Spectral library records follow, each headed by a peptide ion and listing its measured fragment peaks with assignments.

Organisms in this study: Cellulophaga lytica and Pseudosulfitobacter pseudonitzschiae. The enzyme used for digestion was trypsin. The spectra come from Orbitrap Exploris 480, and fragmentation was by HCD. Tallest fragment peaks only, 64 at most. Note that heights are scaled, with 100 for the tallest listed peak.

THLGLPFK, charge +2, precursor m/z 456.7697
674.424 | 100 = y6
239.114 | 96 = b2
391.234 | 91 = y3
406.245 | 60 = y7^2+
522.304 | 51 = b5
561.339 | 42 = y5
147.113 | 36 = y1
195.088 | 27
352.198 | 26 = b3
129.102 | 22 = y1-H2O
130.086 | 20 = y1-NH3
222.087 | 18
167.093 | 17
409.220 | 14 = b4
294.182 | 14 = y2
211.119 | 13 = a2
494.309 | 13 = a5
110.071 | 12 = imm H
166.061 | 11
245.129 | 11 = int. PF
504.306 | 9
217.133 | 9 = int. PF-CO
421.256 | 8 = int. HLGL
766.425 | 7 = b7
221.103 | 7 = b2-H2O
373.224 | 6 = y3-H2O
251.150 | 5 = int. HL
426.242 | 5
310.182 | 5 = b6^2+
665.375 | 5
619.359 | 5 = b6
204.076 | 5
430.244 | 5
447.767 | 5 = precursor-H2O^2+
120.081 | 5 = imm F
336.167 | 4
259.180 | 4
223.155 | 4 = int. HL-CO
625.324 | 4
528.318 | 4
811.483 | 3 = y7
748.415 | 3 = b7-H2O
268.165 | 3 = int. GLP
193.109 | 3
334.187 | 3 = b3-H2O
738.427 | 3 = a7
178.061 | 3
500.322 | 3
415.234 | 3 = int. GLPF
449.250 | 2
434.755 | 2
276.170 | 2 = y2-H2O
146.096 | 2
138.066 | 2
284.197 | 2 = int. LGL
263.140 | 2
122.071 | 2
417.236 | 2
150.066 | 2
653.343 | 2
308.171 | 2 = int. HLG
296.185 | 2
211.143 | 2 = int. LP
624.353 | 2
Match probability: 99%